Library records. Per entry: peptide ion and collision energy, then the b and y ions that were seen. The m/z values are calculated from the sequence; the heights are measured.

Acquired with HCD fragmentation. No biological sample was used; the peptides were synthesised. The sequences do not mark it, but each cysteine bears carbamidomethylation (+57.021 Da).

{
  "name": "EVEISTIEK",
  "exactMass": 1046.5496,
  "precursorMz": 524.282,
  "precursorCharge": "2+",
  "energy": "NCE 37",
  "peaks": [[147.113, 79, "y1"], [229.118, 27, "b2"], [276.155, 49, "y2"], [389.239, 31, "y3"], [490.287, 38, "y4"], [577.319, 100, "y5"], [690.403, 43, "y6"], [819.446, 51, "y7"]]
}

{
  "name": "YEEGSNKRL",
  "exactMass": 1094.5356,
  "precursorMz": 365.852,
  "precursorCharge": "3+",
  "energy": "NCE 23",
  "peaks": [[293.113, 16, "b2"], [309.190, 8, "y5²⁺"], [337.701, 24, "y6²⁺"], [402.222, 62, "y7²⁺"], [466.743, 100, "y8²⁺"], [530.341, 9, "y4"], [674.394, 17, "y6"], [803.437, 9, "y7"]]
}

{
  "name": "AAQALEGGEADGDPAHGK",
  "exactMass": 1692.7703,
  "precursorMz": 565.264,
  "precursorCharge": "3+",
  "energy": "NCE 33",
  "peaks": [[143.081, 31, "b2"], [147.113, 22, "y1"], [204.134, 18, "y2"], [255.145, 19, "y5²⁺"], [271.140, 44, "b3"], [341.193, 21, "y3"], [342.177, 26, "b4"], [398.683, 5, "y8²⁺"], [412.230, 7, "y4"], [434.201, 7, "y9²⁺"], [455.261, 5, "b5"], [509.283, 100, "y5"], [527.233, 8, "y11²⁺"], [555.744, 19, "y12²⁺"], [620.265, 17, "y13²⁺"], [624.310, 9, "y6"], [676.807, 10, "y14²⁺"], [681.331, 36, "y7"], [712.326, 10, "y15²⁺"], [796.358, 33, "y8"], [867.396, 23, "y9"], [1053.460, 8, "y11"], [1110.481, 18, "y12"], [1239.524, 6, "y13"]]
}

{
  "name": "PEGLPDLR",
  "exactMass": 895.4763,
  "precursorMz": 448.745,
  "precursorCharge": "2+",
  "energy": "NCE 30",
  "peaks": [[175.119, 10, "y1"], [227.103, 29, "b2"], [250.645, 2, "y4²⁺"], [284.124, 31, "b3"], [288.203, 100, "y2"], [397.208, 18, "b4"], [403.230, 2, "y3"], [500.283, 47, "y4"], [609.288, 7, "b6"], [613.367, 4, "y5"], [670.388, 77, "y6"], [799.431, 57, "y7"]]
}

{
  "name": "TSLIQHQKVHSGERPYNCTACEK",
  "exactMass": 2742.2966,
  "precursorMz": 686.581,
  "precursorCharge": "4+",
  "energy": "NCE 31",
  "peaks": [[147.113, 16, "y1"], [189.087, 36, "b2"], [276.155, 6, "y2"], [302.171, 31, "b3"], [415.255, 21, "b4"], [436.186, 10, "y3"], [518.301, 11, "b9²⁺"], [570.244, 40, "y14³⁺"], [586.830, 23, "b10²⁺"], [603.267, 10, "y15³⁺"], [645.965, 8, "y16³⁺"], [688.651, 16, "y17³⁺"], [734.337, 92, "y18³⁺"], [742.816, 19, "y12²⁺"], [770.047, 16, "b20³⁺"], [777.024, 63, "y19³⁺"], [786.333, 67, "y13²⁺"], [814.718, 100, "y20³⁺"], [852.413, 71, "y21³⁺"], [854.862, 64, "y14²⁺"], [881.424, 37, "y22³⁺"], [904.396, 25, "y15²⁺"], [936.526, 8, "b8"], [968.444, 18, "y16²⁺"], [1032.473, 10, "y17²⁺"], [1101.002, 14, "y18²⁺"]]
}

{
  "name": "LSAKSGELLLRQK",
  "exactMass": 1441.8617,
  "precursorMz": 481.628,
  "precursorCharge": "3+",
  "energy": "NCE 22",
  "peaks": [[147.113, 6, "y1"], [201.123, 22, "b2"], [272.682, 6, "y4²⁺"], [329.224, 11, "y5²⁺"], [337.179, 3, "b7²⁺"], [385.766, 38, "y6²⁺"], [393.721, 9, "b8²⁺"], [431.272, 8, "y3"], [450.263, 5, "b9²⁺"], [478.798, 5, "y8²⁺"], [522.314, 28, "y9²⁺"], [544.357, 38, "y4"], [584.856, 7, "b11²⁺"], [586.362, 27, "y10²⁺"], [621.880, 90, "y11²⁺"], [648.885, 16, "b12²⁺"], [657.441, 14, "y5"], [665.396, 100, "y12²⁺"], [673.352, 24, "b7"], [786.436, 25, "b8"], [899.520, 5, "b9"]]
}

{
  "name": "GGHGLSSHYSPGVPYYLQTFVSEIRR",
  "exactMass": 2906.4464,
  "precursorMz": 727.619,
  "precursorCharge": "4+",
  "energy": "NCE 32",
  "peaks": [[115.050, 1, "b2"], [155.069, 2, "b4²⁺"], [175.119, 20, "y1"], [222.656, 3, "y3²⁺"], [252.109, 17, "b3"], [309.131, 7, "b4"], [367.172, 41, "b8²⁺"], [422.215, 6, "b5"], [444.304, 2, "y3"], [448.704, 21, "b9²⁺"], [492.220, 44, "b10²⁺"], [509.247, 4, "b6"], [540.747, 3, "b11²⁺"], [557.967, 17, "y13³⁺"], [568.315, 7, "y9²⁺"], [569.257, 17, "b12²⁺"], [596.279, 9, "b7"], [618.791, 10, "b13²⁺"], [624.857, 8, "y10²⁺"], [642.348, 5, "y16³⁺"], [660.379, 3, "y5"], [671.358, 7, "y17³⁺"], [706.388, 24, "y11²⁺"], [733.338, 17, "b8"], [787.920, 15, "y12²⁺"], [829.420, 3, "y21³⁺"], [836.446, 100, "y13²⁺"], [886.122, 6, "y23³⁺"], [896.401, 7, "b9"], [914.491, 15, "y15²⁺"], [963.018, 75, "y16²⁺"], [983.433, 8, "b10"], [1006.534, 32, "y17²⁺"], [1088.065, 11, "y18²⁺"], [1137.507, 4, "b12"], [1236.576, 6, "b13"]]
}

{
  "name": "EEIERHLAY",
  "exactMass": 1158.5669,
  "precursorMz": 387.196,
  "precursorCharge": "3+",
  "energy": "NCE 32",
  "peaks": [[182.081, 100, "y1"], [253.118, 19, "y2"], [259.092, 3, "b2"], [394.706, 2, "y6²⁺"], [397.693, 3, "b6²⁺"], [451.248, 4, "y7²⁺"], [503.261, 2, "y4"], [657.320, 11, "b5"], [659.362, 5, "y5"], [788.405, 12, "y6"], [794.379, 15, "b6"]]
}